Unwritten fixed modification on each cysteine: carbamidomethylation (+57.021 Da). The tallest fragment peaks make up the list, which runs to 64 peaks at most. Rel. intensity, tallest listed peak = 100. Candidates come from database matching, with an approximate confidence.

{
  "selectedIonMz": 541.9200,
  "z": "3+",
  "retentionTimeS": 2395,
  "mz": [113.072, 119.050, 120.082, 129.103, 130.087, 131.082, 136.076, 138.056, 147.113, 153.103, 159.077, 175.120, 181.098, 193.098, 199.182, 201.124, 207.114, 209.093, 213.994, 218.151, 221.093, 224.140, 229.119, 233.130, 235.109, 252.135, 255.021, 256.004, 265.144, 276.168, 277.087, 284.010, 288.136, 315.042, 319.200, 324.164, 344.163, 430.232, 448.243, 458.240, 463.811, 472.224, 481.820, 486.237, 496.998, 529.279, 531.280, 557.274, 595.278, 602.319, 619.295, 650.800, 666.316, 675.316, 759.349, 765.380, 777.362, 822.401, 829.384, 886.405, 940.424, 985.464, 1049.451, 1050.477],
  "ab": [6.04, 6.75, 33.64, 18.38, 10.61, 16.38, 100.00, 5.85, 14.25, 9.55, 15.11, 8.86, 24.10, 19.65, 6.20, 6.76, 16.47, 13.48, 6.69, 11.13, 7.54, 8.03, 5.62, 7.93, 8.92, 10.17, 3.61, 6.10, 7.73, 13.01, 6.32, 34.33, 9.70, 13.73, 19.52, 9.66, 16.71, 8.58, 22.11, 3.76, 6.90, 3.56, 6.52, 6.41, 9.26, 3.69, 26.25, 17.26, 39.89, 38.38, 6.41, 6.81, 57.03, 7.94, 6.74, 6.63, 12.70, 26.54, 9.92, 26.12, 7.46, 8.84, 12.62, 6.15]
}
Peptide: ASFATPYGYAM[+15.9949]ETAK
Conf.: 99%
PTMs: oxidation on M11; Molecular formula: C73H106N16O24S; Bond coverage: 9 of 14; Protein's organism: Homo sapiens
Explained peaks: 120.082 is imm(F), 129.103 is y1-H2O, 130.087 is y1-NH3, 131.082 is a2, 136.076 is imm(Y), 147.113 is y1, 159.077 is b2, 193.098 is internal YG-CO, 201.124 is y2-NH3, 207.114 is internal SF-CO, 218.151 is y2, 221.093 is internal YG, 235.109 is internal SF, 277.087 is internal M[+15.9949]E, 288.136 is b3-H2O, 319.200 is y3, 430.232 is y4-H2O, 448.243 is y4, 531.280 is y5-CH4SO, 557.274 is b6-H2O, 595.278 is y5, 602.319 is y6-CH4SO, 650.800 is y12-H2O++, 666.316 is y6, 765.380 is y7-CH4SO, 777.362 is b8-H2O, 822.401 is y8-CH4SO, 829.384 is y7, 886.405 is y8, 940.424 is b9-H2O, 985.464 is y9-CH4SO

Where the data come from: The origin of the sample is Homo sapiens. Proteolytic enzyme: trypsin. The experiment used HCD for fragmentation.